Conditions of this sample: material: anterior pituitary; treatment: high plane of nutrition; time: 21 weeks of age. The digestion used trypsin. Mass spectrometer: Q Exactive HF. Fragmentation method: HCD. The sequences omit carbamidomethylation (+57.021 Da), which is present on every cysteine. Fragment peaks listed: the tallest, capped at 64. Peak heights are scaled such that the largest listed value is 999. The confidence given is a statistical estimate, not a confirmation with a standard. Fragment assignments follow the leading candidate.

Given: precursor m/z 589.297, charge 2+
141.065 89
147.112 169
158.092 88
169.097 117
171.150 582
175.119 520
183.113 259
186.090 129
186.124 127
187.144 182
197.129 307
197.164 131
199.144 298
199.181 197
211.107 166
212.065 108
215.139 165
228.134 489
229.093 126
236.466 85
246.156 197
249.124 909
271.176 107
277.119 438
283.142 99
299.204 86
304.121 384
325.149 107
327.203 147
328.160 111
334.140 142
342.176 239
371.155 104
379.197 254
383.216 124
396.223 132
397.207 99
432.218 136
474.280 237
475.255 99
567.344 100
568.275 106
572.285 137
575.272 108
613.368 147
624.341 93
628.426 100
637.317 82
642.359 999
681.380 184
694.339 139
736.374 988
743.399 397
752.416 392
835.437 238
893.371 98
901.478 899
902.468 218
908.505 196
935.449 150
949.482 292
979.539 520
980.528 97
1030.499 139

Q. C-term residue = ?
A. Arginine, i.e. R.

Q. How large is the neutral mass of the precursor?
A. 1176.579 Da, calculated as (m/z − 1.00728) × 2.

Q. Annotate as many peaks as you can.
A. 175.12 [y1]; 246.16 [y2]; 432.22 [y4]; 642.36 [y6]; 743.40 [y7]; 901.48 [y9]; 1030.50 [y10]; 277.12 [b2]; 334.14 [b3]; 158.09 [y1-NH3]; 624.34 [y6-H2O]; 249.12 [a2]; 397.21 [int. PLGE]

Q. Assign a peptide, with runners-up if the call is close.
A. FEGTTPLGEAR, probability 0.99
Probable second peptide in the scan: LNNVFNTQAR/2 at m/z 588.81, with 228.13 [b2]; 342.18 [b3]; 736.37 [y6]; 835.44 [y7]; 949.48 [y8]